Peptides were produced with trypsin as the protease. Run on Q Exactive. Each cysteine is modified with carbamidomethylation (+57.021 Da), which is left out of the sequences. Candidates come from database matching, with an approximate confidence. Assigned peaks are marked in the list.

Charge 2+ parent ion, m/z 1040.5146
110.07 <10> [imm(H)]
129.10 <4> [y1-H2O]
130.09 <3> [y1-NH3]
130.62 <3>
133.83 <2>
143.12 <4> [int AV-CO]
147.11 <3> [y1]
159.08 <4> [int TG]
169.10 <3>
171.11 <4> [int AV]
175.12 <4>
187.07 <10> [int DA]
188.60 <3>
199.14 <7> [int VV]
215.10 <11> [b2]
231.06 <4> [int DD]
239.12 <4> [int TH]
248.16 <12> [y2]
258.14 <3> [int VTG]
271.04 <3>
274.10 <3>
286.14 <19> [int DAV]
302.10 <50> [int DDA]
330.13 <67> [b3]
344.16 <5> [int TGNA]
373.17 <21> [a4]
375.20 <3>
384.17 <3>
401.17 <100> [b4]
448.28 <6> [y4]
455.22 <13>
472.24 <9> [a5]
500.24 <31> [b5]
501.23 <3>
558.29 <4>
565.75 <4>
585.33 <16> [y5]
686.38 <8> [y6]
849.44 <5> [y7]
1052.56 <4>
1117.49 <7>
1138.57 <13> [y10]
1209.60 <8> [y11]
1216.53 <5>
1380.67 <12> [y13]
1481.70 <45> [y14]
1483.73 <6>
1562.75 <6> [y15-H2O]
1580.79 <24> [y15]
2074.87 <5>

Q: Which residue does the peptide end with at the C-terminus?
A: That is lysine (K).

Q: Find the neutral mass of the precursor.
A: (m/z − 1.00728) × 2 = 2079.015 Da.

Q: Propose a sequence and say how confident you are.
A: VDDAVVTGNASTTYTHTVTK - almost certain, 99%

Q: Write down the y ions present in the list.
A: y1, y2, y4, y5, y6, y7, y10, y11, y13, y14 and y15.

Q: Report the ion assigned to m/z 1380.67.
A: The ion y13 gives the peak at m/z 1380.67; it corresponds to the last 13 residues (GNASTTYTHTVTK), charge 1+.

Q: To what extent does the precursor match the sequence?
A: With a calculated m/z of 1040.5133, the error comes to +1.3 ppm.